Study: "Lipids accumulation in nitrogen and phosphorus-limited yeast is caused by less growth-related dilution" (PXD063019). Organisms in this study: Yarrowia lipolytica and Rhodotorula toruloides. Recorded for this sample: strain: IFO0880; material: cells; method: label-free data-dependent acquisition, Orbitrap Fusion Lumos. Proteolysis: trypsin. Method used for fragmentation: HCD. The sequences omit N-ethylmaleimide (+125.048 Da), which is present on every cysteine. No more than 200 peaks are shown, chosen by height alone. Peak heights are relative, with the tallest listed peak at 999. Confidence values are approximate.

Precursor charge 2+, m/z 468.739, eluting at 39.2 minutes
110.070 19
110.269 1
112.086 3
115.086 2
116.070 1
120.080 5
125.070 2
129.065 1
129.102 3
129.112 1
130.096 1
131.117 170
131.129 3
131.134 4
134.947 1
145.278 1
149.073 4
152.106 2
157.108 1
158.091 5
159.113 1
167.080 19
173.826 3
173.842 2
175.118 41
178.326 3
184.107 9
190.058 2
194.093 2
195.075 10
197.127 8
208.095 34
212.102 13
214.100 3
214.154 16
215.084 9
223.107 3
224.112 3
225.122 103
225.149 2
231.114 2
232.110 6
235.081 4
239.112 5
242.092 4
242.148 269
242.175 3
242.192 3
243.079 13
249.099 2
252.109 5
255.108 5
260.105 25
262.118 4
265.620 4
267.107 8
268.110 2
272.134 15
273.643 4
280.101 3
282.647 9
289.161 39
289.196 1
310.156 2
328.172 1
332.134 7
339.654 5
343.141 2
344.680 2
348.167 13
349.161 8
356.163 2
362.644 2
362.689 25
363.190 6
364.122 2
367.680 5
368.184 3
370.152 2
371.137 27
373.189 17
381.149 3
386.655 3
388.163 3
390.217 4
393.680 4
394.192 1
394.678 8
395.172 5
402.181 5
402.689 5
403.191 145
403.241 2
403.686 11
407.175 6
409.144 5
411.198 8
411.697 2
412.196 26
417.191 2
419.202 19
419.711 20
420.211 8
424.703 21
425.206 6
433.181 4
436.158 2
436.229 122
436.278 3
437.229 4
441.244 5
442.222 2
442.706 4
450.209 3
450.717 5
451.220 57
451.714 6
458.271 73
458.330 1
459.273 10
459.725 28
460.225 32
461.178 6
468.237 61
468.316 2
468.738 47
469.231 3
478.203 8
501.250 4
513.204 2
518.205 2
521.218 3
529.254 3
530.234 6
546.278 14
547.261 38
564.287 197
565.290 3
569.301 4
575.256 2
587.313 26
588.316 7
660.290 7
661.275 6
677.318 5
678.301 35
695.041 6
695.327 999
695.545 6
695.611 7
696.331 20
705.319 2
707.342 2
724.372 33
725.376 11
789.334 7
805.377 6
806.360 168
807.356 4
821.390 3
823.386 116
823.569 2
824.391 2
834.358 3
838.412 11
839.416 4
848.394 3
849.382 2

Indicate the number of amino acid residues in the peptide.
Peptide length = 7 residues.

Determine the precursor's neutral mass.
Taking the proton mass 1.00728 off the m/z and then multiplying by 2 gives 935.463 Da.

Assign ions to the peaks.
175.12 y1 +R, 289.16 y2 +N, 436.23 y3 +F, 564.29 y4 +Q, 282.65 y4^2+, 695.33 y5 +M, 348.17 y5^2+, 823.39 y6 +Q, 412.20 y6^2+, 242.15 b2 +LQ, 373.19 b3 +M, 501.25 b4 +Q, 157.11 y1-H2O, 158.09 y1-NH3, 272.13 y2-NH3, 419.20 y3-NH3, 546.28 y4-H2O, 547.26 y4-NH3, 678.30 y5-NH3, 339.65 y5-NH3^2+, 806.36 y6-NH3, 403.69 y6-NH3^2+, 225.12 b2-NH3, 356.16 b3-NH3, 214.15 a2, 460.23 prec-NH3^2+, 468.74 prec^2+, 232.11 int QM-CO, 260.11 int QM, 262.12 int FN, 388.16 int QMQ, 407.18 int MQF, 521.22 int MQFN, 112.09 Imm-R-NH3, 120.08 Imm-F, 129.11 Imm-R, 437.23 y3 iso1, 565.29 y4 iso1, 696.33 y5 iso1, 807.36 y6-NH3 iso1, 824.39 y6 iso1

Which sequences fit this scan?
LQMQFNR - high, 99%

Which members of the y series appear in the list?
y1, y2, y3, y4, y5 and y6.